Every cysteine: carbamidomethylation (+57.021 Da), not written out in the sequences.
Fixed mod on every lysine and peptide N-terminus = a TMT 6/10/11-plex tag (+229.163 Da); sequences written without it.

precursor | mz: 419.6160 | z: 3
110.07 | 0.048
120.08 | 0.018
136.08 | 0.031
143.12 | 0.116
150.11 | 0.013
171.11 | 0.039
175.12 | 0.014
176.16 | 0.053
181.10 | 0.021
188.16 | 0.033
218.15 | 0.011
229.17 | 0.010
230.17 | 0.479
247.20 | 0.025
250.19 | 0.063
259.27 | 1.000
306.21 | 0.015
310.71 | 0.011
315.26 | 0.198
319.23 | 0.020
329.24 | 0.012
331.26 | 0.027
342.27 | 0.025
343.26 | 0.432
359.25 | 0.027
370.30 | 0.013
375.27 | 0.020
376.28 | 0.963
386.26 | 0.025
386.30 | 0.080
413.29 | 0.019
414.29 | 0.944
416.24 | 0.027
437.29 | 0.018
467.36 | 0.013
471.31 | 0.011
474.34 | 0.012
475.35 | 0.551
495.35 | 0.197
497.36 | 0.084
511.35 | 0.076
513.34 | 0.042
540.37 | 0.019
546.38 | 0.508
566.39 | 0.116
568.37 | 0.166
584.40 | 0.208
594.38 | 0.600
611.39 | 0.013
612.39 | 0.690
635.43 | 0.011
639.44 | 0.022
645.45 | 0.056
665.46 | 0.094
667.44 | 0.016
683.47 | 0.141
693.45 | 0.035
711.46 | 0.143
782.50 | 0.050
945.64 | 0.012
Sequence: IAPTVAVK
Confidence in the match: 99%
Calculated monoisotopic mass: 1255.8270 Da
Intensity explained: 72%
Backbone bonds with an ion: 7 of 7
Protein's organism: Bacillus subtilis
Precursor neutral mass: 1255.826 Da
Peaks accounted for:
| m/z | ion |
|---|---|
| 143.12 | int VA-CO |
| 171.11 | int VA |
| 230.17 | intact tag |
| 315.26 | a1+ |
| 343.26 | b1+ |
| 359.25 | y1-NH3+ |
| 376.28 | y1+ |
| 386.30 | a2+ |
| 414.29 | b2+ |
| 475.35 | y2+ |
| 511.35 | b3+ |
| 546.38 | y3+ |
| 584.40 | a4+ |
| 594.38 | b4-H2O+ |
| 612.39 | b4+ |
| 645.45 | y4+ |
| 683.47 | a5+ |
| 693.45 | b5-H2O+ |
| 711.46 | b5+ |
| 782.50 | b6+ |

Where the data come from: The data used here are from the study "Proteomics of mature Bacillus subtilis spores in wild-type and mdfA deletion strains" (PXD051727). The sample was prepared from Bacillus subtilis PY79. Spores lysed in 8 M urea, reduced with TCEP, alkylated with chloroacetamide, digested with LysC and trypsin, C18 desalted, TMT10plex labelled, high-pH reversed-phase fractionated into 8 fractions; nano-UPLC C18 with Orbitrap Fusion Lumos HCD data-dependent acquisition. Sample conditions: strain: PY79; material: mature spores; extract: high pH reversed-phase peptide fraction; fraction: 7. Proteolysis was carried out with trypsin.